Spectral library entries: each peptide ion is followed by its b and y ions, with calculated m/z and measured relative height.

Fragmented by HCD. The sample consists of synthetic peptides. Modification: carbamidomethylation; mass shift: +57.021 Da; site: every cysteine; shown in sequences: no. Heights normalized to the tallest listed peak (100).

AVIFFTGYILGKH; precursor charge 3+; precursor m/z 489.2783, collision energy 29
156.077 51 y1
171.113 82 b2
227.642 3 y4^2
284.172 3 y2
284.197 15 b3
341.193 29 y3
365.716 1 y6^2
394.227 7 y7^2
431.265 2 b4
444.751 31 y8^2
454.277 36 y4
518.285 89 y9^2
567.361 22 y5
591.819 100 y10^2
648.361 64 y11^2
697.895 2 y12^2
730.425 12 y6
787.446 44 y7
888.494 62 y8
899.466 2 b8
1035.562 47 y9
1182.631 7 y10

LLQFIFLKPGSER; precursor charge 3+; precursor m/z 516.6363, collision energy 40
175.119 23 y1
227.175 18 b2
273.138 9 y5^2
337.185 9 y6^2
355.234 6 b3
391.194 3 y3
448.215 9 y4
467.261 7 y8^2
502.302 2 b4
523.803 4 y9^2
545.268 100 y5
597.338 5 y10^2
673.363 27 y6
786.447 22 y7
933.515 34 y8
1046.599 8 y9
1193.668 4 y10

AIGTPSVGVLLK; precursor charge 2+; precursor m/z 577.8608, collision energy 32
147.113 5 y1
185.128 37 b2
242.150 15 b3
260.197 4 y2
343.198 14 b4
373.281 10 y3
406.766 28 y8^2
440.250 6 b5
457.289 3 y9^2
472.349 2 y4
529.371 10 y5
628.439 6 y6
715.471 10 y7
812.524 100 y8
913.572 4 y9
970.593 65 y10
1083.677 1 y11

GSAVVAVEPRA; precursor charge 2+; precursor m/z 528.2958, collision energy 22
145.061 1 b2
216.098 12 b3
246.156 1 y2
315.166 61 b4
321.682 1 y6^2
343.209 22 y3
371.216 7 y7^2
414.235 38 b5
420.751 9 y8^2
456.269 3 y9^2
472.251 31 y4
483.772 1 b10^2
485.272 25 b6
571.320 51 y5
584.340 12 b7
642.357 100 y6
713.383 5 b8
741.425 97 y7
810.436 1 b9
840.494 8 y8
911.531 1 y9

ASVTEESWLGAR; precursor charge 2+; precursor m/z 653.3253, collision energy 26
159.076 9 b2
175.119 7 y1
246.156 10 y2
258.145 3 b3
303.178 36 y3
359.193 14 b4
416.262 18 y4
474.233 1 y8^2
488.235 5 b5
524.757 15 y9^2
574.291 10 y10^2
602.341 20 y5
617.278 3 b6
617.807 1 y11^2
689.373 46 y6
704.310 1 b7
818.416 59 y7
947.458 58 y8
1003.473 1 b9
1048.506 100 y9
1147.574 8 y10
1234.606 1 y11